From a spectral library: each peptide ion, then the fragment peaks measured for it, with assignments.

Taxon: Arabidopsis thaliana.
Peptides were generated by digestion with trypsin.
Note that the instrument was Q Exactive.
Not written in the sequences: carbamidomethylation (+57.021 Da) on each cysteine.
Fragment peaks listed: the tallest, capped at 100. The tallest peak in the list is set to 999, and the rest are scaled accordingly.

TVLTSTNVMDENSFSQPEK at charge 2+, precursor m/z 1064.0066
[126.06, 45]
[129.10, 61] <y1-18>
[130.09, 42] <y1-17>
[138.06, 90]
[147.11, 133] <y1>
[168.07, 42]
[171.08, 78] <int. TS-18>
[173.13, 597] <a2>
[186.12, 19] <int. NV-28>
[187.15, 57] <int. LT-28>
[189.09, 41] <int. TS>
[197.13, 45] <int. LT-18>
[199.11, 58] <int. PE-28>
[201.12, 795] <b2>
[204.09, 98]
[214.12, 19] <int. NV>
[215.14, 192] <int. LT>
[216.10, 68] <int. TN>
[227.10, 137] <int. PE>
[254.12, 31]
[258.15, 51] <y2-18>
[266.15, 32]
[269.19, 46]
[272.12, 36]
[276.16, 67] <y2>
[284.16, 100]
[296.20, 68] <b3-18>
[303.13, 45] <int. STN>
[314.21, 240] <b3>
[315.17, 39] <int. TNV>
[353.18, 50]
[355.20, 61] <y3-18>
[367.20, 19]
[371.19, 77]
[373.21, 999] <y3>
[385.21, 19]
[397.25, 100] <b4-18>
[402.20, 53] <int. STNV>
[404.18, 49] <int. TSTN>
[415.26, 128] <b4>
[454.23, 41]
[466.27, 57]
[467.23, 19]
[483.26, 63] <y4-18>
[484.25, 109] <y4-17>
[485.23, 71]
[486.22, 28]
[501.27, 63] <y4>
[503.25, 90]
[517.26, 37]
[549.30, 31]
[567.32, 67]
[585.32, 55] <b6-18>
[588.30, 309] <y5>
[598.32, 37]
[599.31, 20]
[616.33, 79]
[664.33, 42]
[681.35, 40]
[682.34, 42]
[699.37, 52] <b7-18>
[700.36, 43] <b7-17>
[717.37, 48] <b7>
[724.27, 34]
[735.37, 121] <y6>
[781.41, 33]
[798.45, 60] <b8-18>
[799.43, 51] <b8-17>
[816.46, 127] <b8>
[822.40, 181] <y7>
[919.41, 33] <y8-17>
[922.33, 34]
[936.45, 168] <y8>
[939.35, 42]
[1047.46, 48] <y9-18>
[1162.50, 31] <y10-18>
[1163.49, 45] <y10-17>
[1180.52, 368] <y10>
[1293.55, 43] <y11-18>
[1294.55, 81] <y11-17>
[1295.53, 38]
[1311.56, 829] <y11>
[1321.55, 34]
[1393.59, 33] <y12-17>
[1410.63, 247] <y12>
[1507.65, 61] <y13-17>
[1508.64, 40]
[1524.67, 242] <y13>
[1526.65, 77]
[1608.70, 36] <y14-17>
[1625.71, 171] <y14>
[1677.71, 34]
[1695.72, 45] <y15-17>
[1712.76, 210] <y15>
[1714.71, 70]
[1715.78, 26]
[1813.82, 133] <y16>
[1814.80, 111]
[1926.87, 45] <y17>
[1927.90, 30]
Confidence in the match: almost certain